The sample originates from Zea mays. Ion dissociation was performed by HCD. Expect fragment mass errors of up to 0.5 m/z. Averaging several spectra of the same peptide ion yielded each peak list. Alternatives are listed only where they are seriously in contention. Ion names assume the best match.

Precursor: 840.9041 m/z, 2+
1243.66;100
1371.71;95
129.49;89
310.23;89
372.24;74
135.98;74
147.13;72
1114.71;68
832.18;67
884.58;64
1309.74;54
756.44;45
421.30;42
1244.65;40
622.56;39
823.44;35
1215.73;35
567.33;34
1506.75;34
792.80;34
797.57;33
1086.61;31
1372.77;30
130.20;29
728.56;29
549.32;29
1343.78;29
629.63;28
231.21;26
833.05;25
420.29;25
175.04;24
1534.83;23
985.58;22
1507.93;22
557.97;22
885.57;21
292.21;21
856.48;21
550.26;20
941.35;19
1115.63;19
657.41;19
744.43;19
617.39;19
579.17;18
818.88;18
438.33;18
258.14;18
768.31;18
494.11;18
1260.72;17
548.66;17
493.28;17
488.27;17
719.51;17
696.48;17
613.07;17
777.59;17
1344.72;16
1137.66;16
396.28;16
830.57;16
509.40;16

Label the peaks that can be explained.
* 147.13 = y1
* 310.23 = y2
* 438.33 = y3
* 567.33 = y4
* 696.48 = y5
* 1309.74 = y11
* 372.24 = b3
* 657.41 = b6
* 756.44 = b7
* 884.58 = b8
* 985.58 = b9
* 493.28 = b9++
* 1114.71 = b10
* 557.97 = b10++
* 1243.66 = b11
* 622.56 = b11++
* 1371.71 = b12
* 1534.83 = b13
* 130.20 = y1-NH3
* 292.21 = y2-H2O
* 420.29 = y3-H2O
* 421.30 = y3-NH3
* 549.32 = y4-H2O
* 1137.66 = y9-H2O
* 509.40 = b5-NH3
* 856.48 = a8
* 797.57 = y6 or y13++
* 832.18 = precursor-H2O++
* 135.98 = Imm-Y
* 885.57 = b8 isotope
* 1115.63 = b10 isotope
* 1244.65 = b11 isotope
* 1372.77 = b12 isotope

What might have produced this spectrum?
SQRPGMVQTEEQYK (99%)

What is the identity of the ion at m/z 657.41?
The m/z 657.41 peak is b6, meaning the first 6 residues (SQRPGM), charge 1+.